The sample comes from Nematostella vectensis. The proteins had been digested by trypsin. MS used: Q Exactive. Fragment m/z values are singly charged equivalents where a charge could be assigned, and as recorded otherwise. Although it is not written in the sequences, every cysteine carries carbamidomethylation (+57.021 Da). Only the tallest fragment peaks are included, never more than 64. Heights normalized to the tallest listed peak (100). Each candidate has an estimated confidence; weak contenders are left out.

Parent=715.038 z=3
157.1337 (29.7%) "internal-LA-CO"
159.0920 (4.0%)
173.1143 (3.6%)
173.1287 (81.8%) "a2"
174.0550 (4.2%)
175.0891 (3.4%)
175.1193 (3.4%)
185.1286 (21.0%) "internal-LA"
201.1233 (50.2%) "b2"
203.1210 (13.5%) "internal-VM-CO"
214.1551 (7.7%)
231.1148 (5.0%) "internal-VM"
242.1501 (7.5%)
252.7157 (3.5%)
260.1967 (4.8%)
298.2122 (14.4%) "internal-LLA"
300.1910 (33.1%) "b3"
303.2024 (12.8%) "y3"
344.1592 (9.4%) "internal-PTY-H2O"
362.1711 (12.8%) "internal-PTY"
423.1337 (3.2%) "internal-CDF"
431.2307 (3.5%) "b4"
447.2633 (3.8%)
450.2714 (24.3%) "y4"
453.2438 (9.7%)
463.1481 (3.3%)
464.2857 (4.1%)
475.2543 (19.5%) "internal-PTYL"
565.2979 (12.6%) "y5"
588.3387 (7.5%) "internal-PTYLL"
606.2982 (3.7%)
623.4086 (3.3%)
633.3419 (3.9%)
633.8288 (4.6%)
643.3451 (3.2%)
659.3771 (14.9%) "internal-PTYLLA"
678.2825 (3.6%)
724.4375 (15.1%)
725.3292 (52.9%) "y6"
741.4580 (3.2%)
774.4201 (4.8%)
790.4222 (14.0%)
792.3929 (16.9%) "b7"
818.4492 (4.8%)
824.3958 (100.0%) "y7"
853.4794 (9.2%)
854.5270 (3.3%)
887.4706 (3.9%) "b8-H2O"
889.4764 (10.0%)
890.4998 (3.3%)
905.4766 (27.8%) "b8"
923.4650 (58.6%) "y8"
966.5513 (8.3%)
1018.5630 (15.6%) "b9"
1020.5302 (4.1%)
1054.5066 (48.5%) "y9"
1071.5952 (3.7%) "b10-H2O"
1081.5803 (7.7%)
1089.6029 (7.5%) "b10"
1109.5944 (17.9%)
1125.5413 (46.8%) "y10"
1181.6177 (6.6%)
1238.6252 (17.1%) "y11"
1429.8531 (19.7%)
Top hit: TVVMPTYLLAMVVCDFGVK
How sure: 0.99
PTMs: only the fixed ones
Matched intensity: 78%
From protein: Aminopeptidase (NEMVEDRAFT_v1g179195, A7RL33)
Taxon: Nematostella vectensis